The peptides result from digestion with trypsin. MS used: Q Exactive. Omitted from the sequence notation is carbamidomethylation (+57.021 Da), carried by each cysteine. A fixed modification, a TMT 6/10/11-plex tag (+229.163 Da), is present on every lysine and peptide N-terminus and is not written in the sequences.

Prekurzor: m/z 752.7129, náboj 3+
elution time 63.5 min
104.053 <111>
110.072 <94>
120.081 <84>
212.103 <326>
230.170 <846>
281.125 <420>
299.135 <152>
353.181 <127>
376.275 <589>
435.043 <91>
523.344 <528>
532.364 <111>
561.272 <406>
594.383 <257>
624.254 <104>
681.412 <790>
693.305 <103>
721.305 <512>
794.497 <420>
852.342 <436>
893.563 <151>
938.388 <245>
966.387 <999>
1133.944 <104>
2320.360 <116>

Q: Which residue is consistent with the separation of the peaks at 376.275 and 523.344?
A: The gap is 147.069, which matches phenylalanine (F), residue mass 147.068.

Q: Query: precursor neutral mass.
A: In daltons, 2255.117, from (m/z − 1.00728) × 3.

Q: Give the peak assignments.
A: 376.275 is y1 | 523.344 is y2 | 594.383 is y3 | 681.412 is y4 | 794.497 is y5 | 893.563 is y6 | 561.272 is b3 | 721.305 is b4 | 852.342 is b5 | 966.387 is b6 | 693.305 is a4 | 938.388 is a6 | 212.103 is NP internal | 281.125 is PNS-H2O internal | 299.135 is PNS internal | 104.053 is Imm-M | 120.081 is Imm-F | 230.170 is cleaved tag

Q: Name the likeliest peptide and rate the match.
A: SEDCMNPNSVVISAFK (0.99)